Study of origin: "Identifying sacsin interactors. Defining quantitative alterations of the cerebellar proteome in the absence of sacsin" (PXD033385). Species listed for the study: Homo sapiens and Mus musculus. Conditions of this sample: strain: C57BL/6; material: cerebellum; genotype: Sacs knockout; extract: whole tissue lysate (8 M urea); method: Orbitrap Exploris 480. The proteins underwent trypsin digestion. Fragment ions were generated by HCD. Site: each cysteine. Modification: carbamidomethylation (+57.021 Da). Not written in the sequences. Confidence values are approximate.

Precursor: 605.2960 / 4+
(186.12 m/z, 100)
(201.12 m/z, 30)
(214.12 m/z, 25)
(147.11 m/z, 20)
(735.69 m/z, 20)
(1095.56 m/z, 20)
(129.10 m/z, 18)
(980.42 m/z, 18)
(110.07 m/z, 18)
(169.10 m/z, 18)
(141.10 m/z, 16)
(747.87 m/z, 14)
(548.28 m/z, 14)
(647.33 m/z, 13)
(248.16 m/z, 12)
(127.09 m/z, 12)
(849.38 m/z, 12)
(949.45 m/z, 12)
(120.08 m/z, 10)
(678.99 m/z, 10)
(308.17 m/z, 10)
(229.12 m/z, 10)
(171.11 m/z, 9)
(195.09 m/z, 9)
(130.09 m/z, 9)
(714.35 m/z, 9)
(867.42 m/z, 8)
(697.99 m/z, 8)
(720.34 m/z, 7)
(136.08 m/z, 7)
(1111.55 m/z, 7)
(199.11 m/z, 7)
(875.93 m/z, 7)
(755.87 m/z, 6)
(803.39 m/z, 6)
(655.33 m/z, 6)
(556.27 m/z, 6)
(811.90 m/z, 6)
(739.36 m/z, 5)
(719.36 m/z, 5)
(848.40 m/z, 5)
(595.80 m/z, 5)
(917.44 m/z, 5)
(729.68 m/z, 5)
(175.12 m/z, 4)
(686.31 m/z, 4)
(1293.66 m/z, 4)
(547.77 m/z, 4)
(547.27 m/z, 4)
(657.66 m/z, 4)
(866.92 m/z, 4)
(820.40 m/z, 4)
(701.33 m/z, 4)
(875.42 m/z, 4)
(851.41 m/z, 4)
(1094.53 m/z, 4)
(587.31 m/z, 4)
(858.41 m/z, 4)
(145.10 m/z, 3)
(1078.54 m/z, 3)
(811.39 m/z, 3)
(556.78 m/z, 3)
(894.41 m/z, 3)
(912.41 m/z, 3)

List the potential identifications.
NVLGHM[Oxidation]QQGGSPTPFDRNFATK
P(correct): 99%

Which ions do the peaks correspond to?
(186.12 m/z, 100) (a2)
(201.12 m/z, 30) (unassigned)
(214.12 m/z, 25) (b2)
(147.11 m/z, 20) (y1)
(735.69 m/z, 20) (y20^3)
(1095.56 m/z, 20) (y9)
(129.10 m/z, 18) (y1-H2O)
(980.42 m/z, 18) (unassigned)
(110.07 m/z, 18) (H immonium)
(169.10 m/z, 18) (unassigned)
(141.10 m/z, 16) (unassigned)
(747.87 m/z, 14) (y14^2)
(548.28 m/z, 14) (y9^2)
(647.33 m/z, 13) (y11^2)
(248.16 m/z, 12) (y2)
(127.09 m/z, 12) (unassigned)
(849.38 m/z, 12) (unassigned)
(949.45 m/z, 12) (y17^2)
(120.08 m/z, 10) (F immonium)
(678.99 m/z, 10) (y18^3)
(308.17 m/z, 10) (LGH internal)
(229.12 m/z, 10) (unassigned)
(171.11 m/z, 9) (LG internal)
(195.09 m/z, 9) (GH internal)
(130.09 m/z, 9) (y1-NH3)
(714.35 m/z, 9) (PTPFDR internal)
(867.42 m/z, 8) (y16-NH3^2)
(697.99 m/z, 8) (y19^3)
(720.34 m/z, 7) (unassigned)
(136.08 m/z, 7) (unassigned)
(1111.55 m/z, 7) (unassigned)
(199.11 m/z, 7) (PT internal)
(875.93 m/z, 7) (y16^2)
(755.87 m/z, 6) (unassigned)
(803.39 m/z, 6) (y15-NH3^2)
(655.33 m/z, 6) (unassigned)
(556.27 m/z, 6) (unassigned)
(811.90 m/z, 6) (y15^2)
(739.36 m/z, 5) (y14-NH3^2)
(719.36 m/z, 5) (y13^2)
(848.40 m/z, 5) (unassigned)
(595.80 m/z, 5) (unassigned)
(917.44 m/z, 5) (unassigned)
(729.68 m/z, 5) (unassigned)
(175.12 m/z, 4) (unassigned)
(686.31 m/z, 4) (unassigned)
(1293.66 m/z, 4) (y11)
(547.77 m/z, 4) (unassigned)
(547.27 m/z, 4) (unassigned)
(657.66 m/z, 4) (unassigned)
(866.92 m/z, 4) (y16-H2O^2)
(820.40 m/z, 4) (unassigned)
(701.33 m/z, 4) (unassigned)
(875.42 m/z, 4) (unassigned)
(851.41 m/z, 4) (unassigned)
(1094.53 m/z, 4) (unassigned)
(587.31 m/z, 4) (unassigned)
(858.41 m/z, 4) (unassigned)
(145.10 m/z, 3) (unassigned)
(1078.54 m/z, 3) (unassigned)
(811.39 m/z, 3) (unassigned)
(556.78 m/z, 3) (unassigned)
(894.41 m/z, 3) (unassigned)
(912.41 m/z, 3) (unassigned)

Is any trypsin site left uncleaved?
The chain stayed uncut after R17, which makes 1.

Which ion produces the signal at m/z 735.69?
That's y20^3 at m/z 735.69, in other words the last 20 residues (LGHMQQGGSPTPFDRNFATK), charge 3+.